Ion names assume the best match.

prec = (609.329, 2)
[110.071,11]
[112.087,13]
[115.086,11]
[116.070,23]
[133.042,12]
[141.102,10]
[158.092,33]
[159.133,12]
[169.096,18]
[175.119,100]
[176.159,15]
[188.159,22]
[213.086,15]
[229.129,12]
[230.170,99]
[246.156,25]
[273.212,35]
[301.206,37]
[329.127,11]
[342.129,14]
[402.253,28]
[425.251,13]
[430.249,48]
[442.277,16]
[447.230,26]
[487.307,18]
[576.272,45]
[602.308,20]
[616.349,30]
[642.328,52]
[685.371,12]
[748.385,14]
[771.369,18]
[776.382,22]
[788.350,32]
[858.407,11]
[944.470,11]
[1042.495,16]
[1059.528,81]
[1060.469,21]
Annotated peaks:
imm(R-NH3) 112.09
imm(C(cam)) 133.04
y1-NH3 158.09
y1 175.12
intact tag 230.17
int. C[+57.0215]PA 329.13
y4-NH3 425.25
y4 442.28
b2 487.31
y5 602.31
b3 616.35
a4 748.39
b4 776.38
b6 944.47
Plausible peptides:
  K[+229.1629]EEC[+57.0215]PAVR: 70%
  [+229.1629]-KEEC[+57.0215]PAVR: 10%
The fragments leave the site open.
Observed mass: 1216.643 Da

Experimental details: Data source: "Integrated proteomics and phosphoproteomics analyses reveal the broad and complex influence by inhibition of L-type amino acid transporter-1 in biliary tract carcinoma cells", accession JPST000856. Organism(s): Homo sapiens. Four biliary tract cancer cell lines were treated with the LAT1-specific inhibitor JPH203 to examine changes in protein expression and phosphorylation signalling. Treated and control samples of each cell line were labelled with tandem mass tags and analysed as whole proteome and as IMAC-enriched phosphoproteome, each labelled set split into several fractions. The sample: strain: KKU-100; material: biliary tract cancer cells; extract: whole proteome. The sample was digested using trypsin. What were the spectra measured on? Q Exactive.